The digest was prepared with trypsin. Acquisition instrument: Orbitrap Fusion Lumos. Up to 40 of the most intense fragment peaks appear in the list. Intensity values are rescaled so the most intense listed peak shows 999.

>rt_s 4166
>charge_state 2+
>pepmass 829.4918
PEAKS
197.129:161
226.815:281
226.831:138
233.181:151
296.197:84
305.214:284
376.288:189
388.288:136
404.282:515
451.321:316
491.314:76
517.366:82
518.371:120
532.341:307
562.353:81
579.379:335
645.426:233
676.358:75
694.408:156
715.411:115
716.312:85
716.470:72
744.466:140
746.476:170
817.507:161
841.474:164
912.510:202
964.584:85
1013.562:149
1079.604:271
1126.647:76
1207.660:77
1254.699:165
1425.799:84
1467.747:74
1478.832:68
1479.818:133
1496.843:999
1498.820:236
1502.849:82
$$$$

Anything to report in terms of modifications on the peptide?
The answer is yes: a TMTpro tag on the N-terminus and a TMTpro tag on K9.

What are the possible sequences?
[TMTpro]-VQLTAFDQK[TMTpro]
How sure: 0.99

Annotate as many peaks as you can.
{"451.321": "y1", "579.379": "y2", "694.408": "y3", "841.474": "y4", "912.510": "y5", "1013.562": "y6", "1126.647": "y7", "1254.699": "y8", "404.282": "b1", "532.341": "b2", "645.426": "b3", "746.476": "b4", "817.507": "b5", "964.584": "b6", "1079.604": "b7", "1207.660": "b8", "562.353": "y2-NH3", "376.288": "a1", "305.214": "cleaved tag"}

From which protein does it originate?
Uncharacterized protein (Bd3742, Q6MH21), residues 123 to 131.